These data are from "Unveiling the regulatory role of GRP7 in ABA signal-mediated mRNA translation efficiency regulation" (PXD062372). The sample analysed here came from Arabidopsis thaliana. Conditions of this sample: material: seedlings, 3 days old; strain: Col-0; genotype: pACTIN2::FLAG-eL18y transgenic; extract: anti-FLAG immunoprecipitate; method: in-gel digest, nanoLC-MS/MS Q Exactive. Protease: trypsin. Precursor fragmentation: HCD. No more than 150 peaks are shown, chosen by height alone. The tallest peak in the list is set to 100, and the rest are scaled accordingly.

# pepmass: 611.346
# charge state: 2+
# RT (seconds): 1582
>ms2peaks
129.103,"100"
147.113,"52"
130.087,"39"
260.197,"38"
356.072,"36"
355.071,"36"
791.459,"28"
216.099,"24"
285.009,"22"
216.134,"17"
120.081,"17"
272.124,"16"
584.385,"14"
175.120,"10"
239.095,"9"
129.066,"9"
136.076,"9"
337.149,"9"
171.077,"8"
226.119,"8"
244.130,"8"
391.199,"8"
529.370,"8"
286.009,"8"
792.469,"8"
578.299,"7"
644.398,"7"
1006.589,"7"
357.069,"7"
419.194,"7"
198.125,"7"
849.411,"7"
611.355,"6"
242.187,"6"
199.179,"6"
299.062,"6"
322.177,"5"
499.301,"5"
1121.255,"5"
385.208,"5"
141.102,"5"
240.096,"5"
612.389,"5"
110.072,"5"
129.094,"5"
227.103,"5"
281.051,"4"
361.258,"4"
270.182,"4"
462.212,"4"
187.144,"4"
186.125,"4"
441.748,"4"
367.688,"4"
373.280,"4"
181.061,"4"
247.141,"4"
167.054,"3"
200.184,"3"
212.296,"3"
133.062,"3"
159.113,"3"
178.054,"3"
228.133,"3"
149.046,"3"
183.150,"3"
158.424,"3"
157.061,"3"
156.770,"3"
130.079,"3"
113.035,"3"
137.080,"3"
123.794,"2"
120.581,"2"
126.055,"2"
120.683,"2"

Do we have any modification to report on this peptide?
Yes - deamidation on N6.

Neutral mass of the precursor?
With 1.00728 as the proton mass, (m/z − 1.00728) × 2 = 1220.677 Da.

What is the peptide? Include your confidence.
{"TNSKFN[Deamidated]GVILK": "99%"}

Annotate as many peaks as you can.
120.08 = imm(F) | 129.10 = y1-H2O | 130.09 = y1-NH3 | 147.11 = y1 | 216.10 = b2 | 242.19 = y2-H2O | 260.20 = y2 | 270.18 = int. GVI | 272.12 = int. N[Deamidated]GV | 373.28 = y3 | 385.21 = int. N[Deamidated]GVI | 391.20 = int. KFN[Deamidated] | 419.19 = int. FN[Deamidated]GV | 529.37 = y5 | 578.30 = b5 | 644.40 = y6 | 791.46 = y7 | 792.47 = y7 iso1 | 849.41 = b8 | 1006.59 = y9

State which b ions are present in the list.
b2, b5 and b8.

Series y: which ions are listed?
y1, y2, y3, y5, y6, y7 and y9.